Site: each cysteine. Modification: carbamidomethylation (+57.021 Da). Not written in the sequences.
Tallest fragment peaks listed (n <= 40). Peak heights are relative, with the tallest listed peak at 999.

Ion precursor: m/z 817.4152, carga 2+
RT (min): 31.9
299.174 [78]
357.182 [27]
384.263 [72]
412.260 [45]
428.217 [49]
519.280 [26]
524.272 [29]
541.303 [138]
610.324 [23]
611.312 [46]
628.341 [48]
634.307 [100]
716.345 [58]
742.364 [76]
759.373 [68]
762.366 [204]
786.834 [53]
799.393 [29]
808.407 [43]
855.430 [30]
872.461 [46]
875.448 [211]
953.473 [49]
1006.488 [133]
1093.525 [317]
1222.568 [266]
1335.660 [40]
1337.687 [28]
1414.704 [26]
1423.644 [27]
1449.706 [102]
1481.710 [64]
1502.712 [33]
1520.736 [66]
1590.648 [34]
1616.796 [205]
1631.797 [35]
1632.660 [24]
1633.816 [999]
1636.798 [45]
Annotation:
mz,ion
519.28,y5
634.31,y6
762.37,y7
875.45,y8
1006.49,y9
1093.53,y10
1222.57,y11
1335.66,y12
1449.71,y13
1520.74,y14
299.17,b3
412.26,b4
541.30,b5
628.34,b6
759.37,b7
872.46,b8
716.35,y13-18^2+
1502.71,y14-18
524.27,b5-17
610.32,b6-18
611.31,b6-17
855.43,b8-17
384.26,a4
808.41,parent-18^2+
1633.82,parent
357.18,int(NLE)
428.22,int(ANLE)
Top hit: IANLESMLQDEAATK (0.99)
Theoretical neutral mass: 1632.8029 Da; Precursor error: +7.9 ppm; Share of listed intensity explained: 83%; Neutral mass: 1632.816 Da; Residues the ladder does not order: E11-K15

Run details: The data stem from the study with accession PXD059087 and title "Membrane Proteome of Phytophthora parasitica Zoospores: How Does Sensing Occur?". The analysed material came from Phytophthora nicotianae. The proteins underwent trypsin digestion. Acquisition instrument: timsTOF Pro.